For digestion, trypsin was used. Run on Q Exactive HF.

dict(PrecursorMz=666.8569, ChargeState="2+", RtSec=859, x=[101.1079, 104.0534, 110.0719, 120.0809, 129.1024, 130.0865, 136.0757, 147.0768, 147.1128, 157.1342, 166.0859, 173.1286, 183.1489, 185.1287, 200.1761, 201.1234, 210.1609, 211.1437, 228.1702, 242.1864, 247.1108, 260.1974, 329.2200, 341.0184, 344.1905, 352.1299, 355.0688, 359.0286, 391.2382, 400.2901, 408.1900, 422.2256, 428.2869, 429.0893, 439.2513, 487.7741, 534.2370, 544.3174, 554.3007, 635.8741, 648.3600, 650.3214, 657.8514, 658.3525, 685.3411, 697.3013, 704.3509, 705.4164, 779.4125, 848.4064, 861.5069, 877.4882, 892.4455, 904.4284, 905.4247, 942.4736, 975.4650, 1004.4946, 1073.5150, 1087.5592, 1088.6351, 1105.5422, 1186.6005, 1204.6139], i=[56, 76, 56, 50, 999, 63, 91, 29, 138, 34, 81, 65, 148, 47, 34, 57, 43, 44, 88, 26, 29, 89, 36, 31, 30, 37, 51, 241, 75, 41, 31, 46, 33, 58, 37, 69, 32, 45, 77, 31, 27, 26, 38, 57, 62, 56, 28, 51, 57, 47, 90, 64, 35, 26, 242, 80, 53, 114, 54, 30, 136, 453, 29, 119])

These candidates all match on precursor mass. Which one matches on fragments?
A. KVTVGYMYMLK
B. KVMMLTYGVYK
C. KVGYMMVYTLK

Candidate A, KVTVGYMYMLK.

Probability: 99%
Fragment ions:
101.1079	a1
104.0534	Imm-M
129.1024	y1-H2O
130.0865	y1-NH3
136.0757	Imm-Y
147.1128	y1
173.1286	int(VT-CO)
200.1761	a2
201.1234	int(VT)
210.1609	b2-H2O
211.1437	b2-NH3
228.1702	b2
242.1864	y2-H2O
260.1974	y2
329.2200	b3
352.1299	int(GYM)
391.2382	y3
400.2901	a4
428.2869	b4
554.3007	y4
657.8514	prec-H2O^2
658.3525	prec-H2O^2 isotope
685.3411	y5
779.4125	b7
848.4064	y6
905.4247	y7
942.4736	b8
1004.4946	y8
1073.5150	b9
1105.5422	y9
1186.6005	b10
1204.6139	y10